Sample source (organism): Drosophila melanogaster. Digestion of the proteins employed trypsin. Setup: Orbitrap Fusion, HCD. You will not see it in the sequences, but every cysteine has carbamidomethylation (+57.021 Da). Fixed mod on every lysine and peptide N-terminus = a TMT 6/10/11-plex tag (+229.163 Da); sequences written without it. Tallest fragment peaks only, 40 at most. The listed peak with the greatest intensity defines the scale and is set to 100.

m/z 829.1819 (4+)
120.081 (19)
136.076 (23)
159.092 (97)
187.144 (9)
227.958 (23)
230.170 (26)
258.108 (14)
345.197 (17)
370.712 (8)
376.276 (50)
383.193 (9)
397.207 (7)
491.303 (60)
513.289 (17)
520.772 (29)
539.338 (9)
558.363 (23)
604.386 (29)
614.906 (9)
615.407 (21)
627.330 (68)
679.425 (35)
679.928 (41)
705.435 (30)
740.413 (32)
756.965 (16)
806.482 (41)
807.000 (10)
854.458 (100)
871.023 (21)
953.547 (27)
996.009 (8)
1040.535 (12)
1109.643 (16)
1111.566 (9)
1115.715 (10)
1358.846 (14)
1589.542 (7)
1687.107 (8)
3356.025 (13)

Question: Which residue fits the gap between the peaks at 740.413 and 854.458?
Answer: The separation is 114.045, consistent with asparagine (N) at residue mass 114.043.

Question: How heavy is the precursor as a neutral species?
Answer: 3312.698 Da, i.e. (m/z − 1.00728) × 4.

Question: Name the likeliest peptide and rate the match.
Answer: DPANINWASAGAEYVVESTGVFTTIDK
Probability correct: 0.99
Competing matches: -

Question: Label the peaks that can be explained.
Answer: 120.081 is F immonium; 136.076 is Y immonium; 159.092 is W immonium; 230.170 is whole tag; 258.108 is int GAE; 345.197 is b1; 376.276 is y1; 491.303 is y2; 513.289 is b3; 604.386 is y3; 627.330 is b4; 705.435 is y4; 740.413 is b5; 806.482 is y5; 854.458 is b6; 953.547 is y6; 1040.535 is b7; 1109.643 is y8; 1111.566 is b8